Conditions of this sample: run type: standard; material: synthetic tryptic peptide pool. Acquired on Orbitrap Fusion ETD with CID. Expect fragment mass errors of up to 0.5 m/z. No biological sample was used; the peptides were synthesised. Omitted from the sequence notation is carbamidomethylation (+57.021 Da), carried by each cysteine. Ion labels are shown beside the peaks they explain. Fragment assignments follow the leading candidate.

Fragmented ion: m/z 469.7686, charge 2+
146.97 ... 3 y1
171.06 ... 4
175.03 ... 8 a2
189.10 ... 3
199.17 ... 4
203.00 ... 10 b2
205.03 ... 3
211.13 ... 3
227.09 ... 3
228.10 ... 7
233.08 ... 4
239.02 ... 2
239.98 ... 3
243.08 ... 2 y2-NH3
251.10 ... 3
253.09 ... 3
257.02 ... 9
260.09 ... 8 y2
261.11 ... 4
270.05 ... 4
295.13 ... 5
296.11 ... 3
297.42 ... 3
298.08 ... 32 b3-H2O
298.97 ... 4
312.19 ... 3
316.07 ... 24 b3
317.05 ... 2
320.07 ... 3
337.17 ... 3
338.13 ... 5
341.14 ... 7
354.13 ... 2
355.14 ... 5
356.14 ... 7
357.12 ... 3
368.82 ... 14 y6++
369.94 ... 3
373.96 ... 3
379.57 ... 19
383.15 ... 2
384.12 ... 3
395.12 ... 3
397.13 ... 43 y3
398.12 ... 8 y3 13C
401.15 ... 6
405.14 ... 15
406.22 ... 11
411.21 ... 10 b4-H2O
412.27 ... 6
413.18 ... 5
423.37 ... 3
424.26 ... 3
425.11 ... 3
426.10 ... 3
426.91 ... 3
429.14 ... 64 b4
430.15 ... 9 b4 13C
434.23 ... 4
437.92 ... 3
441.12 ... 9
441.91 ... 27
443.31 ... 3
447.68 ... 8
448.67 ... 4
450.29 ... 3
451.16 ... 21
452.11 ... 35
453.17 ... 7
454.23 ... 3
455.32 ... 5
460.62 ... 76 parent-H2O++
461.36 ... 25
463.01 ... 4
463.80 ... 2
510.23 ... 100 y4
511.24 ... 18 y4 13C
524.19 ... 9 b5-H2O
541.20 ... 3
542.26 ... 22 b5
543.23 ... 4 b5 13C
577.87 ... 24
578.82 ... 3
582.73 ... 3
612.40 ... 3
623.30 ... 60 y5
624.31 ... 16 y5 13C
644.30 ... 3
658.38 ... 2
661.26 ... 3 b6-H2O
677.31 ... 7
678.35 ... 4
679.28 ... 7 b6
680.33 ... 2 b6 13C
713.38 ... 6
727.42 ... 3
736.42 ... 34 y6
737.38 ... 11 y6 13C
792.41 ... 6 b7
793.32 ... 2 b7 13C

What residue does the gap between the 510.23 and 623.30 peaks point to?
Observed 113.07, residue mass 113.08, matched to leucine or isoleucine (L/I).

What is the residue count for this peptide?
Residues: 8.

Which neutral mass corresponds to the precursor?
Using (m/z − 1.00728) × 2, the mass is 937.523 Da.

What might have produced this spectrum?
DSLLIHLQ (confident, 99%)